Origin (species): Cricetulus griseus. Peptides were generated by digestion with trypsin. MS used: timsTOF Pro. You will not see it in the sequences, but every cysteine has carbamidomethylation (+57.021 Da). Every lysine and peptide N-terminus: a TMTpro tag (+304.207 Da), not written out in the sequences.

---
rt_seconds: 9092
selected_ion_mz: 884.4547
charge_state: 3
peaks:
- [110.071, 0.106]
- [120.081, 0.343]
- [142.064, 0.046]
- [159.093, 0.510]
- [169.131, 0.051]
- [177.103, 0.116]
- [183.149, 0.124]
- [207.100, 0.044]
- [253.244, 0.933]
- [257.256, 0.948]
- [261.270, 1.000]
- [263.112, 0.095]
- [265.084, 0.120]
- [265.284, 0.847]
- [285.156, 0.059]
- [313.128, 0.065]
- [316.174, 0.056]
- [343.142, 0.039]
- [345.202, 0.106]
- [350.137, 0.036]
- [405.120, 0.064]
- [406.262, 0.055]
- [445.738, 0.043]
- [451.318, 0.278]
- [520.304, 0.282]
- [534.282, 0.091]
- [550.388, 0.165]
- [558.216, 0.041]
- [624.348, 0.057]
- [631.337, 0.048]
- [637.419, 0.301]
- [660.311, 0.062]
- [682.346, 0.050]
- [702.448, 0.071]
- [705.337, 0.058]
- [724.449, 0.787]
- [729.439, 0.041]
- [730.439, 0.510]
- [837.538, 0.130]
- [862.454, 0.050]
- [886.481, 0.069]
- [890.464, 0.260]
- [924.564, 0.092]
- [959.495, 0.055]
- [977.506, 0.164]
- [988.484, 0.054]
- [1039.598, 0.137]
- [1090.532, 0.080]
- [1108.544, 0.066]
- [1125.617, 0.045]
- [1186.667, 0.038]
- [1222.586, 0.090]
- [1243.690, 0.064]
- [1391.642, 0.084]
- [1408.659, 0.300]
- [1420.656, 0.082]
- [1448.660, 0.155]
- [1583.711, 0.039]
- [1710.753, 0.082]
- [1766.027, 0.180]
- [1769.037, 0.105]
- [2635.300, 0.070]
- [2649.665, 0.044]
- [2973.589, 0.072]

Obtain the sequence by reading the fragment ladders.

The neutral mass of the precursor (m/z 884.4547, 3+) is 2650.342 Da.

Beginning at water plus a proton (19.018), read the y ions from the C-terminus:
y1 451.318: +432.300 = K(+304.21)
y2 550.388: +99.070 = V
y3 637.419: +87.031 = S
y4 724.449: +87.030 = S
y5 837.538: +113.089 = L/I
y6 924.564: +87.026 = S
y7 1039.598: +115.034 = D
y8 1186.667: +147.069 = F
y9 1243.690: +57.023 = G
Difference between MH+ and the last y ion: 1407.66 = an unresolved gap

b series, N-terminal residue first, counted from a proton (1.007):
b1 406.262: +405.255 = T with the terminal +304.21
b2 520.304: +114.042 = N
b4 730.439: +210.135 = tentatively L/I + P, order unknown
b5 890.464: +160.025 = C(+57.02)
b6 977.506: +87.042 = S
b7 1108.544: +131.038 = M
b8 1222.586: +114.042 = N
b9 1408.659: +186.073 = W

These singly charged ions give only part of the sequence: TN<gap 210.135>CSMNWGFDSLSSVK. Leu and Ile weigh the same, so both are written L.

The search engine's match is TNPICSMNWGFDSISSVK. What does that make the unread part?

PI weighs 210.137, for the gap of 210.135.
Calculated mass 2650.338 Da; observed 2650.342 Da.

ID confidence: firm
Labelled peaks:
451.32,y1
550.39,y2
637.42,y3
724.45,y4
837.54,y5
924.56,y6
1039.60,y7
1186.67,y8
1243.69,y9
406.26,b1
520.30,b2
730.44,b4
890.46,b5
977.51,b6
1108.54,b7
1222.59,b8
1408.66,b9
959.50,b6-H2O
1090.53,b7-H2O
1391.64,b9-NH3
1448.66,b10-NH3
1710.75,b12-NH3
702.45,a4
350.14,int FDS
120.08,imm(F)
159.09,imm(W)